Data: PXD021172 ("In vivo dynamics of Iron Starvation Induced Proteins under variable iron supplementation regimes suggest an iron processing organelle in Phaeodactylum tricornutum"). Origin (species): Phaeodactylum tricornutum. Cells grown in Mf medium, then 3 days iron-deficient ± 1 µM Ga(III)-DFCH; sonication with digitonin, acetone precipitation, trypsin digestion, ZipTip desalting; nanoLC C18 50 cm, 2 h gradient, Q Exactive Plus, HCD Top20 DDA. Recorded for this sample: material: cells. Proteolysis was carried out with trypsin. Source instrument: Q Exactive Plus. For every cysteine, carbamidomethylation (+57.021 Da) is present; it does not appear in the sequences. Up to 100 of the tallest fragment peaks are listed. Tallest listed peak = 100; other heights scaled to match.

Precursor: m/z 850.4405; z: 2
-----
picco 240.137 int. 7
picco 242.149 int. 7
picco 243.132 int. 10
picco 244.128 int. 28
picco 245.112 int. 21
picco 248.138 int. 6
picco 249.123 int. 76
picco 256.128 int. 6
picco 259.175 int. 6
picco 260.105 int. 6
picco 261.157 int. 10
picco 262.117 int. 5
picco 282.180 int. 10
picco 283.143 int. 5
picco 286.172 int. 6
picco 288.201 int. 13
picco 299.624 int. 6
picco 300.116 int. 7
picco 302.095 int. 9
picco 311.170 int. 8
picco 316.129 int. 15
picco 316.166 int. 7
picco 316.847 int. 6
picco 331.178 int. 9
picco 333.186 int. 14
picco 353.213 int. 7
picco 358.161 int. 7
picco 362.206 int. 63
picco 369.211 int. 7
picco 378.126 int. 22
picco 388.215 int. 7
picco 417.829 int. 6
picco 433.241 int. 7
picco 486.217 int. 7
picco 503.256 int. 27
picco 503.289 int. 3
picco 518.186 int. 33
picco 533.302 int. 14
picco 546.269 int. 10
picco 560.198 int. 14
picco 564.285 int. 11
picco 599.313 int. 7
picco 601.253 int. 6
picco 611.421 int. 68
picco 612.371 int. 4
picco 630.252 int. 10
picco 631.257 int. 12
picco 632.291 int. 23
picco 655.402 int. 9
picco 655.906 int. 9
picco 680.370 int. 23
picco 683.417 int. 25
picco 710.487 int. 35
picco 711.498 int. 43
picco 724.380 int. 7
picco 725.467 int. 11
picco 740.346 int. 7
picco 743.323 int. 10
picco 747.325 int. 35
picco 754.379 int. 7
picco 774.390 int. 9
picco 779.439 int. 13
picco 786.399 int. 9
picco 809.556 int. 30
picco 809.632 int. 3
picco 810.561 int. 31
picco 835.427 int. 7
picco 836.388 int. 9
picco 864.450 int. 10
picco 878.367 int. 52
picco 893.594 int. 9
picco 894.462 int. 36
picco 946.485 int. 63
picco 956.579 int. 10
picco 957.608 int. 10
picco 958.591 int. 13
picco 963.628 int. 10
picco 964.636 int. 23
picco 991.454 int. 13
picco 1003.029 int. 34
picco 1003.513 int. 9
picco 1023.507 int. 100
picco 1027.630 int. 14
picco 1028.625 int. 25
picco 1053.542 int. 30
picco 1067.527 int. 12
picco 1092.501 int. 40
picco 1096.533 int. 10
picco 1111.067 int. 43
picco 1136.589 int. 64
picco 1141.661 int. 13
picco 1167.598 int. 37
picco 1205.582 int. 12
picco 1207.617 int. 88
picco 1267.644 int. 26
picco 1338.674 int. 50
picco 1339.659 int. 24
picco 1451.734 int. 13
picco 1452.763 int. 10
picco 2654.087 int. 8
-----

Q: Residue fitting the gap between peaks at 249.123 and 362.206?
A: For a gap of 113.083, the match is leucine or isoleucine (L/I), with residue mass 113.084.

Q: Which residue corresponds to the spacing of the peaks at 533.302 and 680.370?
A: They sit 147.068 apart, and that matches phenylalanine (F) (residue mass 147.068).

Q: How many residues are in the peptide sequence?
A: A total of 15 residues.

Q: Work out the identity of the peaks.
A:
b2: 249.123
int. LMA: 316.166
y3: 333.186
int. IED: 358.161
b3: 362.206
y9-H2O²⁺: 503.256
y5: 533.302
b5-H2O: 546.269
b5: 564.285
y6: 680.370
y7: 779.439
y8: 894.462
y9: 1023.507
y10: 1136.589
y11: 1207.617
y12: 1338.674
y13: 1451.734

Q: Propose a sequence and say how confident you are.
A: TFLMAIEDVFSITGR (0.99)

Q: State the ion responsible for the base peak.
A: The ion y9 accounts for m/z 1023.507: the last 9 residues (EDVFSITGR), charge 1+.

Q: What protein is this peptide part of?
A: Elongation factor Tu, chloroplastic (tufA, A0T0K6), residues 220 to 234.

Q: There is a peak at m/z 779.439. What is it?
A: Peak at m/z 779.439, assigned y7: the last 7 residues (VFSITGR), charge 1+.

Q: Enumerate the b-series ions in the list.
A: b2, b3 and b5.